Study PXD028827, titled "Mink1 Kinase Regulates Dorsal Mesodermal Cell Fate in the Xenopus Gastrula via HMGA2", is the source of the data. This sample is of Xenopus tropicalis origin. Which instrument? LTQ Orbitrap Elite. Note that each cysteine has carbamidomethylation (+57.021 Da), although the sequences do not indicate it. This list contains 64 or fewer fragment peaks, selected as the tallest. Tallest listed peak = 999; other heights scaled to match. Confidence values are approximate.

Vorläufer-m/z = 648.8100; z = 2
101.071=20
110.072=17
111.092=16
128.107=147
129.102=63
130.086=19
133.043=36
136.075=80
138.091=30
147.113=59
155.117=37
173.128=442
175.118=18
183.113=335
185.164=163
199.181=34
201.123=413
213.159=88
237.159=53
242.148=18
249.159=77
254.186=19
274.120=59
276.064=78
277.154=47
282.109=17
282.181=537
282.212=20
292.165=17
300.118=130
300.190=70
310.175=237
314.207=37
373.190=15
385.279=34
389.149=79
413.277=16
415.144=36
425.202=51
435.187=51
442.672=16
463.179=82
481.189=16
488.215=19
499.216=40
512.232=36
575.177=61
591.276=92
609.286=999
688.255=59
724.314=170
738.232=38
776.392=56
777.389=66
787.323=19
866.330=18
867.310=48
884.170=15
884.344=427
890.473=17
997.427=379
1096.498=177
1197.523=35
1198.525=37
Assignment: VTVLCDPSDYK - 99%
Chemical formula: C56H89N13O20S
Calculated mass: 1295.6068 Da
Intensity explained: 85%
Observed mass: 1295.605 Da
Residues whose order the peaks leave open: V1-T2
Matched peaks:
101.071=20 "unknown"
110.072=17 "unknown"
111.092=16 "unknown"
128.107=147 "unknown"
129.102=63 "y1-H2O"
130.086=19 "y1-NH3"
133.043=36 "imm. C(cam)"
136.075=80 "imm. Y"
138.091=30 "unknown"
147.113=59 "y1"
155.117=37 "unknown"
173.128=442 "a2"
175.118=18 "unknown"
183.113=335 "b2-H2O"
185.164=163 "internal-VL-CO"
199.181=34 "unknown"
201.123=413 "b2"
213.159=88 "internal-VL"
237.159=53 "unknown"
242.148=18 "unknown"
249.159=77 "unknown"
254.186=19 "unknown"
274.120=59 "internal-LC"
276.064=78 "internal-CD"
277.154=47 "unknown"
282.109=17 "internal-DPS-H2O"
282.181=537 "b3-H2O"
282.212=20 "unknown"
292.165=17 "y2-H2O"
300.118=130 "internal-DPS"
300.190=70 "b3"
310.175=237 "y2"
314.207=37 "internal-TVL"
373.190=15 "internal-VLC"
385.279=34 "a4"
389.149=79 "internal-LCD"
413.277=16 "b4"
415.144=36 "internal-DPSD"
425.202=51 "y3"
435.187=51 "unknown"
442.672=16 "y7++"
463.179=82 "internal-PSDY"
481.189=16 "unknown"
488.215=19 "internal-VLCD"
499.216=40 "y8++"
512.232=36 "y4"
575.177=61 "unknown"
591.276=92 "y5-H2O"
609.286=999 "y5"
688.255=59 "unknown"
724.314=170 "y6"
738.232=38 "unknown"
776.392=56 "unknown"
777.389=66 "unknown"
787.323=19 "unknown"
866.330=18 "y7-H2O"
867.310=48 "y7-NH3"
884.170=15 "unknown"
884.344=427 "y7"
890.473=17 "unknown"
997.427=379 "y8"
1096.498=177 "y9"
1197.523=35 "unknown"
1198.525=37 "unknown"